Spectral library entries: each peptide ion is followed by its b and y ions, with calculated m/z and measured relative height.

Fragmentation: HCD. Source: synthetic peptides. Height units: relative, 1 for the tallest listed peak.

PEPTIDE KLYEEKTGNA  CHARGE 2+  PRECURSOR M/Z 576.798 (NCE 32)
```
204.098,0.08 = y2
242.186,0.22 = b2
261.119,0.03 = y3
362.167,0.05 = y4
405.250,0.14 = b3
456.209,0.03 = y8²⁺
475.253,0.06 = b8²⁺
490.262,0.24 = y5
532.275,0.06 = b9²⁺
534.292,0.05 = b4
619.305,0.35 = y6
663.335,0.13 = b5
748.347,0.29 = y7
791.430,0.08 = b6
911.411,1.00 = y8
949.499,0.03 = b8
1024.495,0.43 = y9
```

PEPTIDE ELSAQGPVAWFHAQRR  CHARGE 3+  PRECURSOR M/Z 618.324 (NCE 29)
```
175.119,0.08 = y1
243.134,0.08 = b2
330.166,0.02 = b3
407.725,0.01 = y6²⁺
500.765,0.04 = y7²⁺
536.283,0.07 = y8²⁺
585.818,0.02 = y9²⁺
634.344,0.25 = y10²⁺
662.855,1.00 = y11²⁺
726.884,0.43 = y12²⁺
762.403,0.26 = y13²⁺
805.919,0.82 = y14²⁺
```

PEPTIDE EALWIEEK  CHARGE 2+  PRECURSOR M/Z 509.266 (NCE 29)
```
147.113,0.24 = y1
201.087,0.26 = b2
276.155,0.26 = y2
314.171,0.03 = b3
352.684,0.08 = y5²⁺
405.198,0.35 = y3
409.226,0.06 = y6²⁺
500.250,0.03 = b4
518.282,1.00 = y4
613.334,0.02 = b5
704.361,0.80 = y5
742.377,0.02 = b6
817.445,0.28 = y6
888.483,0.05 = y7
```

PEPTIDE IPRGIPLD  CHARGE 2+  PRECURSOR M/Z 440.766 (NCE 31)
```
134.045,0.15 = y1
211.144,0.15 = b2
247.129,0.04 = y2
317.705,0.28 = b6²⁺
344.182,0.14 = y3
424.267,0.39 = b4
537.351,1.00 = b5
634.404,0.13 = b6
747.488,0.15 = b7
767.441,0.19 = y7
```

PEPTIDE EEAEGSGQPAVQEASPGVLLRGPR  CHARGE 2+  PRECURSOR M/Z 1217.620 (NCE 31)
```
175.119,0.18 = y1
259.092,0.07 = b2
272.172,0.17 = y2
329.193,0.46 = y3
330.130,0.11 = b3
459.172,0.15 = b4
485.294,0.05 = y4
516.194,0.04 = b5
598.378,0.07 = y5
603.226,0.08 = b6
660.247,0.07 = b7
690.391,0.06 = y13²⁺
711.462,0.04 = y6
739.926,0.07 = y14²⁺
788.306,0.22 = b8
823.970,0.59 = y16²⁺
885.358,0.03 = b9
888.000,0.08 = y17²⁺
916.510,0.18 = y18²⁺
956.396,0.08 = b10
960.026,0.08 = y19²⁺
964.605,0.19 = y9
988.537,1.00 = y20²⁺
1051.637,0.12 = y10
1053.059,0.06 = y21²⁺
1053.527,0.07 = b21²⁺
1055.464,0.10 = b11
1088.577,0.81 = y22²⁺
1122.674,0.36 = y11
1153.098,0.28 = y23²⁺
1183.523,0.05 = b12
1251.717,0.07 = y12
1312.565,0.06 = b13
1379.775,0.05 = y13
1383.602,0.03 = b14
1478.844,0.03 = y14
1646.934,0.09 = y16
```

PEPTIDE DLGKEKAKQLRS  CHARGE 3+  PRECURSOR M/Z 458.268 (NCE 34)
```
106.050,0.36 = y1
229.118,0.15 = b2
262.151,0.05 = y2
286.140,0.03 = b3
316.198,0.05 = y5²⁺
351.716,0.02 = y6²⁺
375.235,0.11 = y3
415.764,0.08 = y7²⁺
435.756,0.03 = b8²⁺
480.285,0.17 = y8²⁺
503.294,0.18 = y4
544.333,0.15 = y9²⁺
572.844,1.00 = y10²⁺
629.385,0.03 = y11²⁺
631.389,0.09 = y5
634.378,0.02 = b11²⁺
671.372,0.03 = b6
702.426,0.11 = y6
830.521,0.05 = y7
959.563,0.03 = y8
```

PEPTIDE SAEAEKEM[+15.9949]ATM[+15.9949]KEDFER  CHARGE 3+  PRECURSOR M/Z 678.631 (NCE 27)
```
159.076,1.00 = b2
175.119,0.30 = y1
288.119,0.50 = b3
359.156,0.20 = b4
451.230,0.40 = y3
485.719,0.10 = y7²⁺
488.199,0.10 = b5
536.242,0.20 = y8²⁺
566.257,0.20 = y4
645.279,0.20 = y10²⁺
695.299,0.50 = y5
709.800,0.30 = y11²⁺
773.847,0.50 = y12²⁺
792.332,0.20 = b14²⁺
823.394,0.30 = y6
838.369,0.50 = y13²⁺
873.887,0.80 = y14²⁺
930.387,0.10 = b16²⁺
938.409,0.70 = y15²⁺
```

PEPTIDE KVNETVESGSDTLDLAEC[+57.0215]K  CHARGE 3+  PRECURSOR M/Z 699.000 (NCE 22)
```
147.113,0.11 = y1
307.143,0.21 = y2
436.186,0.26 = y3
475.237,0.11 = y8²⁺
507.223,0.42 = y4
572.304,0.11 = b5
573.767,0.11 = b11²⁺
620.307,0.26 = y5
624.291,0.53 = b12²⁺
648.293,0.16 = y12²⁺
671.372,0.26 = b6
680.833,0.11 = b13²⁺
712.814,0.11 = y13²⁺
735.334,1.00 = y6
738.347,0.26 = b14²⁺
794.889,0.16 = b15²⁺
800.415,0.32 = b7
830.407,0.16 = b16²⁺
848.418,0.37 = y7
887.447,0.11 = b8
894.929,0.05 = b17²⁺
944.468,0.11 = b9
949.466,0.26 = y8
1064.493,0.11 = y9
1146.527,0.11 = b11
1151.525,0.11 = y10
1247.575,0.11 = b12
```

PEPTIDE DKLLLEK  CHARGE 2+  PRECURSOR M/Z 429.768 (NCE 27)
```
147.113,0.27 = y1
244.129,0.22 = b2
276.155,0.18 = y2
357.213,0.15 = b3
372.255,0.46 = y6²⁺
389.239,0.24 = y3
470.297,0.12 = b4
502.324,0.47 = y4
583.381,0.07 = b5
615.408,1.00 = y5
712.424,0.06 = b6
```

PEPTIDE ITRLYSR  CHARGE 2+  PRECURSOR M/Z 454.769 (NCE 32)
```
175.119,1.00 = y1
215.139,0.16 = b2
262.151,0.07 = y2
324.197,0.07 = b5²⁺
347.703,0.10 = y5²⁺
371.240,0.27 = b3
398.227,0.26 = y6²⁺
425.214,0.16 = y3
538.298,0.53 = y4
647.388,0.23 = b5
734.420,0.28 = b6
```

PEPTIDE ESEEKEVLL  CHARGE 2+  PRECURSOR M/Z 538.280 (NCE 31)
```
132.102,1.00 = y1
217.082,0.26 = b2
245.186,0.39 = y2
603.262,0.11 = b5
732.305,0.34 = b6
831.373,0.44 = b7
944.457,0.17 = b8
```

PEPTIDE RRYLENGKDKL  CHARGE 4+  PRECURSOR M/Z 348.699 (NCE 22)
```
132.102,0.09 = y1
260.197,0.03 = y2
280.674,0.07 = y5²⁺
295.182,0.03 = b4²⁺
337.695,0.17 = y6²⁺
339.858,0.02 = b8³⁺
359.703,0.28 = b5²⁺
375.224,0.17 = y3
378.200,0.14 = b9³⁺
416.725,0.21 = b6²⁺
420.898,1.00 = b10³⁺
445.236,0.24 = b7²⁺
503.319,0.02 = y4
509.283,0.14 = b8²⁺
560.340,0.03 = y5
566.797,0.24 = b9²⁺
```

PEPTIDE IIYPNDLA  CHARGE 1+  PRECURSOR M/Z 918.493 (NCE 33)
```
203.139,0.02 = y2
227.175,0.30 = b2
390.239,0.05 = b3
432.209,0.04 = y4
529.262,1.00 = y5
692.325,0.41 = y6
716.361,0.06 = b6
829.445,0.02 = b7
```